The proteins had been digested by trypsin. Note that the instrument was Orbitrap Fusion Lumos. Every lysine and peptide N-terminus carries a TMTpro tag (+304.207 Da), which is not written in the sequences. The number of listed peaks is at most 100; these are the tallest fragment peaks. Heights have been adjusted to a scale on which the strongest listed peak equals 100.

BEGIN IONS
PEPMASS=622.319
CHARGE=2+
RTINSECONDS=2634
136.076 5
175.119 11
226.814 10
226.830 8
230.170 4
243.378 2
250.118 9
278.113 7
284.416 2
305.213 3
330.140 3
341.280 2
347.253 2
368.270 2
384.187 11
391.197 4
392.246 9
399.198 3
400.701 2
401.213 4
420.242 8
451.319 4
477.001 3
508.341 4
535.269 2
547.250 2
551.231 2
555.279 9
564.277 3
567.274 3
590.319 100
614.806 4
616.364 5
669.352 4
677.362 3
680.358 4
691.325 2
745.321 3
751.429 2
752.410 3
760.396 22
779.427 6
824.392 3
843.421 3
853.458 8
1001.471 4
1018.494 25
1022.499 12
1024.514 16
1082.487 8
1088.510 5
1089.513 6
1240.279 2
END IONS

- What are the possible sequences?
  1) DM(+15.99)LYPER, probability 99%

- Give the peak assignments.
  parent-CH4SO++ (590.319); y_6-CH4SO+ (760.396); y_1+ (175.119); y_3-NH3+ (384.187); a_1+ (392.246); b_1+ (420.242); b_4-CH4SO+ (779.427); b_3-CH4SO+ (616.364); immonium Y (136.076); b_3+ (680.358); y_3+ (401.213); b_4+ (843.421); b_2+ (567.274); y_4+ (564.277); y_6+ (824.392); y_5+ (677.362); intact tag (305.213); y_4-NH3+ (547.250)

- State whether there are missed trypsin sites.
  It has none.

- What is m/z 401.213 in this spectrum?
  mz=401.213; ion=y_3+; description=the last 3 residues (PER), charge 1+